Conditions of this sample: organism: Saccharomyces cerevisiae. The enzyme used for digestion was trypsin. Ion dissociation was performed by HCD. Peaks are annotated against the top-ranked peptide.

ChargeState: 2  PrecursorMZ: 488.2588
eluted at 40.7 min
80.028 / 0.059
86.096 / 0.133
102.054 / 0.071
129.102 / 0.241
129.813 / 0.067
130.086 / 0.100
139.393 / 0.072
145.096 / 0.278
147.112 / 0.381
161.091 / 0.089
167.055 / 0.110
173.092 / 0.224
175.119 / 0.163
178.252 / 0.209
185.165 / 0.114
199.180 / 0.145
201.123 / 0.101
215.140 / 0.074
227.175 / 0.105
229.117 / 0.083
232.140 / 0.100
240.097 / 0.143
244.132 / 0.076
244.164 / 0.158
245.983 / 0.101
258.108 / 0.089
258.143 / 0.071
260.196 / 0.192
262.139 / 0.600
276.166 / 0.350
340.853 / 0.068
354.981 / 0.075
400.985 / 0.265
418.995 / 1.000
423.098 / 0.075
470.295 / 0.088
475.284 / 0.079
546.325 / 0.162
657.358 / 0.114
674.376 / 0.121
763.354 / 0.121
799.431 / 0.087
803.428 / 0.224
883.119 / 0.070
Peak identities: 86.10 (imm. L/I); 102.05 (imm. E); 129.10 (y1-H2O); 130.09 (y1-NH3); 145.10 (a2); 147.11 (y1); 173.09 (b2); 260.20 (y2); 475.28 (y4); 546.33 (y5); 657.36 (y6-NH3); 674.38 (y6); 803.43 (y7)
Match: TAEQASQIK
Conf.: confident
Modifications: none | Formula: C40H70N12O16 | Explained intensity: 32% | Bonds covered: 6 of 8 | Measured neutral mass: 974.503 Da | Residues whose order the peaks leave open: T1-A2, S6-Q7